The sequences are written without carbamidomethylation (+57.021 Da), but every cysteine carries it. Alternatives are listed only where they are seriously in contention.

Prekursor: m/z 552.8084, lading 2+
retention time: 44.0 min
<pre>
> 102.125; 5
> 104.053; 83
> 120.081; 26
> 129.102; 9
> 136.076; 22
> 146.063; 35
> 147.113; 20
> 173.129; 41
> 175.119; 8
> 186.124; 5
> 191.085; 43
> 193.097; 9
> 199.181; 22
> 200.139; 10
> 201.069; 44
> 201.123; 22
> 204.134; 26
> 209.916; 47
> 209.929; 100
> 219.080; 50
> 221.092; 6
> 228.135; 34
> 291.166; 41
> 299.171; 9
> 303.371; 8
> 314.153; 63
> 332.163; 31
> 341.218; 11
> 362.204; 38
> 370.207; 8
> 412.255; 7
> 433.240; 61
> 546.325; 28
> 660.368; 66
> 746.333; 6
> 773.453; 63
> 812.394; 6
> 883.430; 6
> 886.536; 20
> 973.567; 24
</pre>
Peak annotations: 147.113 -> y1, 204.134 -> y2, 291.166 -> y3, 362.204 -> y4, 433.240 -> y5, 546.325 -> y6, 660.368 -> y7, 773.453 -> y8, 886.536 -> y9, 973.567 -> y10, 219.080 -> b2, 332.163 -> b3, 129.102 -> y1-H2O, 186.124 -> y2-H2O, 201.069 -> b2-H2O, 314.153 -> b3-H2O, 191.085 -> a2, 173.129 -> internal SL-CO, 200.139 -> internal LN-CO, 201.123 -> internal SL, 228.135 -> internal LN, 299.171 -> internal NIA, 341.218 -> internal LLN, 370.207 -> internal NIAA, 412.255 -> internal LNIA, 104.053 -> imm(M)
Putative IDs:
1) MSLLNIAASGK	99%
Modified residues: none | Precursor mass error: +1.2 ppm | Intensity explained: 74% | Cleavages seen: 10 of 10 | Order not shown by the fragments: none

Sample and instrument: The sample was taken from Macrostomum lignano. Conditions of this sample: strain: DV1; material: tail tissue; extract: deglycosylated. Protein digestion was performed with trypsin. Run on Q Exactive, fragmented with HCD.